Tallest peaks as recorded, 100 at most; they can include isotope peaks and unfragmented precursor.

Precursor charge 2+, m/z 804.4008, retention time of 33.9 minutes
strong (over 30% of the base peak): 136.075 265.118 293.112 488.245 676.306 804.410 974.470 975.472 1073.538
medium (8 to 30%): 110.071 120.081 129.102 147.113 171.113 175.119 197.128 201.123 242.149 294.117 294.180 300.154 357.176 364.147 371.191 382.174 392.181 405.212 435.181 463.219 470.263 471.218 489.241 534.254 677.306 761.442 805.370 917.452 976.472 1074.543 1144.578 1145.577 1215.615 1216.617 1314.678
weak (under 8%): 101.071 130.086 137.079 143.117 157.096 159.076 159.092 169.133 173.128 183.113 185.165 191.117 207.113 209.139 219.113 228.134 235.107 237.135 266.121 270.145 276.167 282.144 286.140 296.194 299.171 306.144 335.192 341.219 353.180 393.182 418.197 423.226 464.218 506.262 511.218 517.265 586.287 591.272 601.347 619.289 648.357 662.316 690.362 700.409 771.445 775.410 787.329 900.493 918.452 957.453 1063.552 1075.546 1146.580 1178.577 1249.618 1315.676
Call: VTSAADYEAVNAALGR
Confidence: 99%
Calculated mass: 1606.7951 Da
Error: -5.0 ppm
Matched intensity: 13%
Bond coverage: 9 of 15
Explained peaks:
m/z 175.119: y1
m/z 601.347: y6
m/z 700.409: y7
m/z 771.445: y8
m/z 900.493: y9
m/z 1063.552: y10
m/z 1178.577: y11
m/z 1249.618: y12
m/z 201.123: b2
m/z 183.113: b2-H2O
m/z 270.145: b3-H2O
m/z 173.128: a2
m/z 136.075: imm. Y
m/z 137.079: imm. Y M+1

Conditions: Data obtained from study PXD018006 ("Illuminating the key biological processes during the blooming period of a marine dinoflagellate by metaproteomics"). Biological source: Prorocentrum donghaiense. Sample details: material: cells (field phytoplankton); setting: coastal sea, dinoflagellate bloom area; extract: tryptic peptides, high-pH reversed-phase fraction. Peptides were produced with trypsin as the protease. Instrument = Q Exactive HF; fragmentation = HCD.